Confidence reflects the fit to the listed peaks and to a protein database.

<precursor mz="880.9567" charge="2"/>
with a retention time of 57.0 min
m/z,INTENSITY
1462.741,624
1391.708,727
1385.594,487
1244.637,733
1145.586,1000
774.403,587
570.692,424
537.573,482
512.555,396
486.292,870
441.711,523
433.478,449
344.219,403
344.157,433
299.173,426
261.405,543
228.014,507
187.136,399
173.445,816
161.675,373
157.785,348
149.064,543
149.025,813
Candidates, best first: {"VAQAFVELENSSPELK": "90%"}
Modified residues: none | Formula: C78H125N19O27 | Precursor error: -0.2 ppm | Share of listed intensity explained: 38% | Cleavages seen: 6 of 15 | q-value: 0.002 | Protein match: Small ribosomal subunit protein eS7A (RPS7A, P26786) | Observed mass: 1759.899 Da | Residues the ladder does not order: V1-Q3, E7-E9, N10-S12, P13-K16
Marked peaks:
  486.292 y4
  774.403 y7
  1145.586 y10
  1244.637 y11
  1391.708 y12
  1462.741 y13
  299.173 b3

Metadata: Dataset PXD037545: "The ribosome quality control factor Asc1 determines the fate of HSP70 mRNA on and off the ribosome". The specimen is from Saccharomyces cerevisiae. Asc1-3xFLAG yeast in YPD at 25°C, heat shocked 1 h at 42°C; glass-bead lysis; anti-FLAG M2 bead IP; in-gel trypsin digest; C18 nanoLC with 2-35% acetonitrile gradient; Orbitrap Fusion MS/MS. Conditions of this sample: strain: BY4741; material: cell lysate; genotype: Asc1-3xFLAG tagged; treatment: heat shock 42°C; time: 1 h; medium: YPD; extract: anti-FLAG immunoprecipitation. Enzymatic digestion was performed using trypsin. These spectra were measured on Orbitrap Fusion.